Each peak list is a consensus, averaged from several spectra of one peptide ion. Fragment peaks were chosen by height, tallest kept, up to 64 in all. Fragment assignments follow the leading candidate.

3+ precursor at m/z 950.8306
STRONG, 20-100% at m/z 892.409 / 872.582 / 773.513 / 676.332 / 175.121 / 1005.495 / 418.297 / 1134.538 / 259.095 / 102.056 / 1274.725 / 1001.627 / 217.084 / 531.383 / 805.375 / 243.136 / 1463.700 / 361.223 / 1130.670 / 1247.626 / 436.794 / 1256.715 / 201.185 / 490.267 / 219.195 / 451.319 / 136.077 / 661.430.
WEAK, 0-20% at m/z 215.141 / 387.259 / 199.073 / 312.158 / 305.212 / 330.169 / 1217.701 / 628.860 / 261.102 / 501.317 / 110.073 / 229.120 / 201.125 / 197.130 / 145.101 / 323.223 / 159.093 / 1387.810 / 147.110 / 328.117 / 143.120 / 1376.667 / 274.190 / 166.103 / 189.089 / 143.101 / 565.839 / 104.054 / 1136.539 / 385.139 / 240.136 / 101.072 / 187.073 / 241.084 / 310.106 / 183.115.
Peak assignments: 175.121 y1 +R; 274.190 y2 +V; 361.223 y3 +S; 490.267 y4 +E; 676.332 y6 +GE; 805.375 y7 +E; 892.409 y8 +S; 1005.495 y9 +I; 1134.538 y10 +E; 1247.626 y11 +L; 1376.667 y12 +E; 1463.700 y13 +S; 418.297 b1 +(+304.21)-L; 531.383 b2 +I; 773.513 b4 +EL; 872.582 b5 +V; 1001.627 b6 +E; 1130.670 b7 +E; 1217.701 b8 +S; 1274.725 b9 +G; 1387.810 b10 +I; 1256.715 b9-H2O; 183.115 IS-H2O internal; 187.073 EG internal; 189.089 ES-CO internal; 199.073 ES-H2O internal; 201.125 IS internal; 215.141 IE-CO internal; 217.084 ES internal; 229.120 VE internal; 241.084 EE-H2O internal; 243.136 IE internal; 259.095 EE internal; 312.158 ISE-H2O internal; 330.169 ISE internal; 102.056 immonium E; 305.212 whole tag
Top hit: (+304.21)-LIELVEESGISELEISEGEESVR
Assignment confidence: high
Share of listed intensity explained: 75%
Backbone bonds with an ion: 20 of 22
Protein match: Biotin carboxyl carrier protein of acetyl-CoA carboxylase (accB, P0ABD8)

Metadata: The sample comes from Escherichia coli. Frag. method: HCD.